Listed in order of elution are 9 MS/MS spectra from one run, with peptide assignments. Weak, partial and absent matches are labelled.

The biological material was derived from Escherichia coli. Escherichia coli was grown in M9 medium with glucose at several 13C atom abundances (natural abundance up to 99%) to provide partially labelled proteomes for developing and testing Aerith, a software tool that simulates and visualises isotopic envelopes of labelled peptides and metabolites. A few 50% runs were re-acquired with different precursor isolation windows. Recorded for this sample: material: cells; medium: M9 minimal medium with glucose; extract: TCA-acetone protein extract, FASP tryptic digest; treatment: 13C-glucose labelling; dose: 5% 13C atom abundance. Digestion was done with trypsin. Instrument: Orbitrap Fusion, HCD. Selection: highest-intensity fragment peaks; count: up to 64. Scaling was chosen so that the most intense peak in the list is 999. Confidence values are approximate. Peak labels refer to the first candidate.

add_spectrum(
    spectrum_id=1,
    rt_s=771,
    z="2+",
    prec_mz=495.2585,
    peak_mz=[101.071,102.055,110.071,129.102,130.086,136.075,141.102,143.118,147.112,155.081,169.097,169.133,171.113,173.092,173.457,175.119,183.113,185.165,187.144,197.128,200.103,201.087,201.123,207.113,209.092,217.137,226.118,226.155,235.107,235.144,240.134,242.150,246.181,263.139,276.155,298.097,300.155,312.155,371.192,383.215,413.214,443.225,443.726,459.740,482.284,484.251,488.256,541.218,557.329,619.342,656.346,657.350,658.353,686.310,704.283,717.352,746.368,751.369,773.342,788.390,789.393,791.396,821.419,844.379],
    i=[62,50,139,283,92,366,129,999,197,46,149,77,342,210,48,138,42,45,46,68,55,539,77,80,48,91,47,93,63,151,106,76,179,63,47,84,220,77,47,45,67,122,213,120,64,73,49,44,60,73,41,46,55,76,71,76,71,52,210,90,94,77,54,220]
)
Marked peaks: 110.071 [H immonium] | 141.102 [a2] | 169.097 [b2] | 175.119 [y1] | 240.134 [b3] | 383.215 [y3] | 459.740 [y8++] | 482.284 [y4] | 619.342 [y5] | 821.419 [y7]
Top hit: APAMHVAHR (fairly high, 90%)
Termini: one end was not made by the enzyme

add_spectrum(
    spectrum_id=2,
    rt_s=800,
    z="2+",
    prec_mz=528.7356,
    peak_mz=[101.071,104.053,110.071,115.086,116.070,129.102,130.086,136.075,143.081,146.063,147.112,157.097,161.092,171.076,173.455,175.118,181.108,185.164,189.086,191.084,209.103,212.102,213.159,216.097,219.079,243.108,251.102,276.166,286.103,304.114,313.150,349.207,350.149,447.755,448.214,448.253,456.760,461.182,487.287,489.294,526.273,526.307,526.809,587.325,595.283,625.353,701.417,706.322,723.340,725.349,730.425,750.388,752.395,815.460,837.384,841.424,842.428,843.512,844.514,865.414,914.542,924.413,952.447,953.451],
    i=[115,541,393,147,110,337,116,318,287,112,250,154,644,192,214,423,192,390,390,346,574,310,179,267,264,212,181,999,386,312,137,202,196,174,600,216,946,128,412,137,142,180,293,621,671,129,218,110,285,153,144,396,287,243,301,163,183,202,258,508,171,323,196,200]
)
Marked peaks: 101.071 [Q immonium] | 104.053 [M immonium] | 175.118 [y1] | 191.084 [a2] | 216.097 [y4-NH3++] | 219.079 [b2] | 276.166 [y2] | 448.214 [y4] | 461.182 [b4] | 595.283 [y5] | 723.340 [y6] | 837.384 [y7] | 924.413 [y8]
Top hit: MSNQFGDTR via the M+1 peak (high, 99%)

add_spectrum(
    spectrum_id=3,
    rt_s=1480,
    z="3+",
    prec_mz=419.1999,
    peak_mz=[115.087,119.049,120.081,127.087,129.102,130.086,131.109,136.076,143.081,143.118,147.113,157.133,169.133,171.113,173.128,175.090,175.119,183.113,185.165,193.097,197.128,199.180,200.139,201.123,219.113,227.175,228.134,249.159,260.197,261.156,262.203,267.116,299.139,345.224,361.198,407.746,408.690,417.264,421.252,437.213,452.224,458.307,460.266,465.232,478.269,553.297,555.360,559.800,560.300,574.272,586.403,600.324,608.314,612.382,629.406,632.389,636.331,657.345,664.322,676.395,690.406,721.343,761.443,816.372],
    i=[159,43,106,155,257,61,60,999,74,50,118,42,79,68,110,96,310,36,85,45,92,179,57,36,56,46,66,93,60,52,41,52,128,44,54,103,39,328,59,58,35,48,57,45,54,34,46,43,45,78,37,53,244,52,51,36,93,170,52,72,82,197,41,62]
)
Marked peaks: 120.081 [F immonium] | 136.076 [Y immonium] | 175.119 [y1] | 219.113 [y3++] | 299.139 [a2] | 408.690 [y6++] | 437.213 [y3] | 465.232 [y7++] | 574.272 [y4] | 816.372 [y6]
Top hit: YYLNQHFDR (low, 60%) / anything else (low, 40%)

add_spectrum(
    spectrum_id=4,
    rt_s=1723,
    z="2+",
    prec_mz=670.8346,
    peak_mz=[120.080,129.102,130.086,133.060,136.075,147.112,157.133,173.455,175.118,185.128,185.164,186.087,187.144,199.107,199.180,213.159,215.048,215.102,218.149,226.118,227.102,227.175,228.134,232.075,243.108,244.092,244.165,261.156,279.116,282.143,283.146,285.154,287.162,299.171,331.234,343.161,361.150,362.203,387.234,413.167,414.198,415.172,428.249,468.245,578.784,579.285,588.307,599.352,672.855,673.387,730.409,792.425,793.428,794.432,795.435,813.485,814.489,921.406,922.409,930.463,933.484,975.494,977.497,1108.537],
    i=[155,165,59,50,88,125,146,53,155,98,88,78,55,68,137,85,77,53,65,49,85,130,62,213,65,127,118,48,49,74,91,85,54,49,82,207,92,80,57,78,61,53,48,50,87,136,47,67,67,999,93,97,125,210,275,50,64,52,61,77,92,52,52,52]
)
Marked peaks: 129.102 [y1-H2O] | 130.086 [y1-NH3] | 136.075 [Y immonium] | 147.112 [y1] | 186.087 [b2] | 243.108 [b3] | 362.203 [y3] | 933.484 [y8]
Top hit: ANGYSELEISQK via the M+2 peak (medium, 70%) / anything else (very low, 30%)

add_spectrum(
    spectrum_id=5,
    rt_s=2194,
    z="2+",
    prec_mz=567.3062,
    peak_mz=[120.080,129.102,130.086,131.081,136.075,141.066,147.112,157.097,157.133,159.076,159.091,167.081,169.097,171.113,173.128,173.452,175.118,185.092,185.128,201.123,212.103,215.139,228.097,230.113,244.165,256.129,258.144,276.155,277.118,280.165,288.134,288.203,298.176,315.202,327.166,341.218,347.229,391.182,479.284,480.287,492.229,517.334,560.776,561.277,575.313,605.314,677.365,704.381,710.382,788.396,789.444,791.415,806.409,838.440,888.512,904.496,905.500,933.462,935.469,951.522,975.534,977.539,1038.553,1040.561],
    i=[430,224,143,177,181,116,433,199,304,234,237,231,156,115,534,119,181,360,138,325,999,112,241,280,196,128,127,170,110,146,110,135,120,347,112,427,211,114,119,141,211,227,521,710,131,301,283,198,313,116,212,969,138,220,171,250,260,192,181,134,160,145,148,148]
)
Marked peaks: 129.102 [y1-H2O] | 130.086 [y1-NH3] | 131.081 [a2] | 141.066 [b2-H2O] | 147.112 [y1] | 159.076 [b2] | 212.103 [b3-H2O] | 230.113 [b3] | 258.144 [y2-H2O] | 276.155 [y2] | 391.182 [y3] | 492.229 [y4] | 605.314 [y5] | 704.381 [y6] | 791.415 [y7] | 904.496 [y8] | 905.500 [y8 isotope] | 975.534 [y9]
Top hit: ASAISVLTDEK (high, 99%)
Termini: one end was not made by the enzyme

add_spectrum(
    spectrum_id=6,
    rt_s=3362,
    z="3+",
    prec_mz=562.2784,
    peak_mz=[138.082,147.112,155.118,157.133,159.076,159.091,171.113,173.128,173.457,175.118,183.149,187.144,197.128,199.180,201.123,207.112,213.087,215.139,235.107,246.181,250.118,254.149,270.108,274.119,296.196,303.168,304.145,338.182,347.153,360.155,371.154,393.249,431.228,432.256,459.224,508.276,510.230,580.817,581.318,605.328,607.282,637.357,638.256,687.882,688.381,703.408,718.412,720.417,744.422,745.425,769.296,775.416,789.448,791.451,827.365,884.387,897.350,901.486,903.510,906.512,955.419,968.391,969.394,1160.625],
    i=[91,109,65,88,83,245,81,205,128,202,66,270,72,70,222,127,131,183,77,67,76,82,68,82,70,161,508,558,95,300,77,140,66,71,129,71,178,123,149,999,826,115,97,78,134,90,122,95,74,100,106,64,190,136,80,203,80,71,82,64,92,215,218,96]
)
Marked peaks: 159.076 [b2] | 175.118 [y1] | 254.149 [b3-H2O] | 270.108 [internal PGD] | 274.119 [internal MAA] | 304.145 [y5++] | 338.182 [y2] | 510.230 [y4] | 607.282 [y5] | 827.365 [y7] | 884.387 [y8] | 955.419 [y9]
Top hit: ASLGVVMAAGGYPGDYR via the M+1 peak (high, 99%)

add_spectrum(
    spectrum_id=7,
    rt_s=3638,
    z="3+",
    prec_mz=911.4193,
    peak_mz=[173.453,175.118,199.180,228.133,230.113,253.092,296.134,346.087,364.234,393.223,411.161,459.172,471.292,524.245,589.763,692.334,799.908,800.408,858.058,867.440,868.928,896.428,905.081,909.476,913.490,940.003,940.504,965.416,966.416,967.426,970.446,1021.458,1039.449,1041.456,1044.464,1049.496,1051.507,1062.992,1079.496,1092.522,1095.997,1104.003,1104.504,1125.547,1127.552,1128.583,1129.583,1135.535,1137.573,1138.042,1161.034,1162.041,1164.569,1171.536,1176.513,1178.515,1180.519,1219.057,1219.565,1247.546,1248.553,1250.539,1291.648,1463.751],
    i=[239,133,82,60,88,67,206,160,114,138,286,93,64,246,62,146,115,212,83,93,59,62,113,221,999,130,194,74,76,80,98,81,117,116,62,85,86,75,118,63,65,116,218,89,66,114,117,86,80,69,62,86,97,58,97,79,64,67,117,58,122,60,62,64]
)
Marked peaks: 175.118 [y1] | 296.134 [b3] | 393.223 [y3] | 411.161 [b4] | 524.245 [b5] | 692.334 [y6] | 896.428 [b17++] | 1039.449 [y9] | 1176.513 [y10] | 1247.546 [y11] | 1248.553 [y11 isotope]
Top hit: TGHDISC(cam)NLGSLNIAHTMDSPDFAR via the M+3 peak (fairly high, 85%) / anything else (very low, 15%)

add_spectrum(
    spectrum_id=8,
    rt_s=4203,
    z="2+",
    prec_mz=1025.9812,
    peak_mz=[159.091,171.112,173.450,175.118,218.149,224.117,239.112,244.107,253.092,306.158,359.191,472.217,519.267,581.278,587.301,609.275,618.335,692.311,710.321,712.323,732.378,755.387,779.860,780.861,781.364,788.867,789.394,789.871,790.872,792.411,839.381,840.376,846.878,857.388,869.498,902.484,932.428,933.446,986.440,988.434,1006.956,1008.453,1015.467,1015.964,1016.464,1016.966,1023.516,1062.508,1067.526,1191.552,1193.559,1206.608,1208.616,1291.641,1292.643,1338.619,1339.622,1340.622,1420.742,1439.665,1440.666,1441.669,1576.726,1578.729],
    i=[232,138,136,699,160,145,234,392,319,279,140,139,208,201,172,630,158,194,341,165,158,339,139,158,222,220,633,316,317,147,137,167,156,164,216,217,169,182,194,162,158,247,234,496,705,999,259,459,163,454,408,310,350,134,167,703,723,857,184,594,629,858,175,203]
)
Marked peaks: 159.091 [W immonium] | 171.112 [internal GI] | 175.118 [y1] | 239.112 [internal HT] | 244.107 [b2] | 253.092 [internal DH] | 306.158 [y2] | 472.217 [b4] | 519.267 [y4] | 581.278 [a5] | 609.275 [b5] | 618.335 [y5] | 692.311 [b6-H2O] | 710.321 [b6] | 732.378 [y6] | 779.860 [y13-H2O++] | 788.867 [y13++] | 789.394 [y7] | 839.381 [b7-H2O] | 840.376 [b7-H2O isotope] | 857.388 [b7] | 902.484 [y8] | 1015.467 [p-H2O++] | 1015.964 [p-NH3++] | 1016.464 [p-NH3++ isotope] | 1016.966 [p-NH3++ 2nd isotope] | 1062.508 [y9] | 1191.552 [y10] | 1338.619 [y11] | 1339.622 [y11 isotope] | 1340.622 [y11 2nd isotope] | 1439.665 [y12] | 1440.666 [y12 isotope] | 1441.669 [y12 2nd isotope] | 1576.726 [y13]
Top hit: WGIDHTFEC(cam)IGNVNVMR via the M+3 peak (high, 99%)

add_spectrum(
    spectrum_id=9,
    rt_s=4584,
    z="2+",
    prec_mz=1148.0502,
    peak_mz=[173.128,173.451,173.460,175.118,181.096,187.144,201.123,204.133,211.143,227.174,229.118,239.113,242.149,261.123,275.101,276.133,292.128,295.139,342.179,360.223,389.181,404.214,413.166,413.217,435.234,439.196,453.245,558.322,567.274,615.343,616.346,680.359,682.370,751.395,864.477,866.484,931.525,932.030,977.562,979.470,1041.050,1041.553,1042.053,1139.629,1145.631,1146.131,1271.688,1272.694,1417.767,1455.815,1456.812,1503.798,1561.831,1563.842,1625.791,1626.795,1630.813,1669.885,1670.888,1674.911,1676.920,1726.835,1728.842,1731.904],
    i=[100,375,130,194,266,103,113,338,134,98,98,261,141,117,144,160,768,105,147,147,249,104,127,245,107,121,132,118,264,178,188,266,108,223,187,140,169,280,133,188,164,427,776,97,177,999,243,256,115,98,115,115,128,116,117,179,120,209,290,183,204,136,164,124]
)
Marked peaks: 275.101 [b2-NH3] | 292.128 [b2] | 404.214 [y3] | 439.196 [b3] | 567.274 [y4] | 680.359 [y5] | 751.395 [y6] | 864.477 [y7] | 977.562 [y8]
Top hit: YQFQTGSDC(cam)EVILALYQEK via the M+3 peak (fairly high, 90%)